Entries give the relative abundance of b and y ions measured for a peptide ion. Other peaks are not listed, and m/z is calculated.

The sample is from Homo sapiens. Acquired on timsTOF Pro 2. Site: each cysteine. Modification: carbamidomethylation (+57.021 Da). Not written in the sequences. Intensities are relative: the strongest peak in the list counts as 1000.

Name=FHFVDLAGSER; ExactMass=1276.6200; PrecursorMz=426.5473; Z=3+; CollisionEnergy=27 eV
* 285.1346 -> 621 <b2>
* 304.1616 -> 693 <y2>
* 391.1936 -> 529 <y3>
* 432.2030 -> 588 <b3>
* 448.2150 -> 902 <y4>
* 519.2521 -> 418 <y5>
* 531.2714 -> 431 <b4>
* 646.2984 -> 1000 <b5>
* 759.3824 -> 817 <b6>
//

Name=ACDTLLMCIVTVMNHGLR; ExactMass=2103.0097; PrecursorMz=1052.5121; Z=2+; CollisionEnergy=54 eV
* 448.1497 -> 609 <b4>
* 482.2834 -> 703 <y4>
* 561.2337 -> 1000 <b5>
* 596.3263 -> 820 <y5>
* 674.3178 -> 602 <b6>
* 727.3668 -> 703 <y6>
* 805.3583 -> 453 <b7>
* 826.4352 -> 852 <y7>
* 927.4829 -> 688 <y8>
* 965.3889 -> 312 <b8>
* 1026.5513 -> 820 <y9>
* 1139.6354 -> 453 <y10>
* 1177.5414 -> 367 <b10>
* 1299.6660 -> 367 <y11>
* 1430.7065 -> 953 <y12>
//

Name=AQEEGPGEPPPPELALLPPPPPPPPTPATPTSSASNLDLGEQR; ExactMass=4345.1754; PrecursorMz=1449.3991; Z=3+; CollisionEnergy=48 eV
* 489.2416 -> 561 <y4>
* 717.3526 -> 502 <y6>
* 798.3264 -> 1000 <b8>
* 895.3792 -> 545 <b9>
* 971.4792 -> 476 <y19^2+>
* 1020.0056 -> 683 <y20^2+>
* 1068.5320 -> 513 <y21^2+>
* 1117.0583 -> 619 <y22^2+>
* 1165.5848 -> 339 <y23^2+>
* 1214.1112 -> 651 <y24^2+>
* 1262.6376 -> 275 <y25^2+>
* 1311.1639 -> 868 <y26^2+>
* 1428.6642 -> 460 <b14>
* 1474.7133 -> 243 <y14>
//

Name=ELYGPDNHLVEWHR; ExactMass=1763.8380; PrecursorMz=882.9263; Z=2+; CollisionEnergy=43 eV
* 312.1779 -> 1000 <y2>
* 498.2572 -> 520 <y3>
* 726.3682 -> 474 <y5>
* 789.3414 -> 446 <b7>
* 839.4523 -> 531 <y6>
* 926.4003 -> 406 <b8>
* 1039.4844 -> 469 <b9>
* 1302.6338 -> 566 <y10>
* 1359.6553 -> 366 <y11>
//

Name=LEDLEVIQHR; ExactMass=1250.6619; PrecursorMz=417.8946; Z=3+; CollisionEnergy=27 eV
* 312.1779 -> 736 <y2>
* 326.6981 -> 1000 <y5^2+>
* 358.1609 -> 521 <b3>
* 440.2365 -> 878 <y3>
* 553.3205 -> 676 <y4>
* 652.3889 -> 817 <y5>
* 781.4315 -> 399 <y6>
* 894.5156 -> 351 <y7>
//

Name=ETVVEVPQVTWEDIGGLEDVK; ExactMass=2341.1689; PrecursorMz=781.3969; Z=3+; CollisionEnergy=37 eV
* 330.1660 -> 455 <b3>
* 361.2082 -> 133 <y3>
* 429.2344 -> 403 <b4>
* 490.2508 -> 84 <y4>
* 558.2770 -> 622 <b5>
* 603.3348 -> 300 <y5>
* 630.8090 -> 306 <y11^2+>
* 657.3454 -> 542 <b6>
* 660.3563 -> 167 <y6>
* 681.3328 -> 337 <y12^2+>
* 717.3777 -> 1000 <y7>
* 754.3981 -> 142 <b7>
* 794.8963 -> 514 <y14^2+>
* 830.4618 -> 573 <y8>
* 843.4227 -> 805 <y15^2+>
* 882.4567 -> 158 <b8>
* 892.9569 -> 378 <y16^2+>
* 945.4888 -> 421 <y9>
* 981.5251 -> 146 <b9>
* 1056.5466 -> 186 <y19^2+>
* 1074.5314 -> 173 <y10>
* 1082.5729 -> 248 <b10>
* 1260.6107 -> 223 <y11>
* 1361.6583 -> 62 <y12>
* 1512.7217 -> 155 <b13>
//

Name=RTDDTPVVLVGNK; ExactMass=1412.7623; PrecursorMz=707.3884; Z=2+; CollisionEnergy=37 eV
* 261.1557 -> 526 <y2>
* 373.1830 -> 554 <b3>
* 488.2100 -> 286 <b4>
* 530.3297 -> 937 <y5>
* 785.3788 -> 1000 <b7>
* 884.4472 -> 332 <b8>
* 1096.5997 -> 646 <b10>
* 1153.6212 -> 292 <b11>
//

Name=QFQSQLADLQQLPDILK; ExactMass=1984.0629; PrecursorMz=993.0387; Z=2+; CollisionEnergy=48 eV
* 260.1969 -> 796 <y2>
* 373.2809 -> 471 <y3>
* 404.1928 -> 401 <b3>
* 488.3079 -> 739 <y4>
* 491.2249 -> 898 <b4>
* 585.3607 -> 529 <y5>
* 619.2834 -> 433 <b5>
* 698.4447 -> 1000 <y6>
* 826.5033 -> 331 <y7>
* 918.4316 -> 382 <b8>
* 954.5619 -> 408 <y8>
* 1031.5156 -> 503 <b9>
* 1159.5742 -> 503 <b10>
* 1182.6729 -> 331 <y10>
* 1253.7100 -> 312 <y11>
//

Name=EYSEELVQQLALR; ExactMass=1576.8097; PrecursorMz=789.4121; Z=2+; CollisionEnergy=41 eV
* 359.2401 -> 636 <y3>
* 472.3242 -> 599 <y4>
* 509.1878 -> 364 <b4>
* 600.3828 -> 606 <y5>
* 728.4413 -> 151 <y6>
* 751.3145 -> 318 <b6>
* 827.5098 -> 364 <y7>
* 850.3829 -> 409 <b7>
* 940.5938 -> 894 <y8>
* 1069.6365 -> 1000 <y9>
* 1290.6212 -> 470 <b11>
//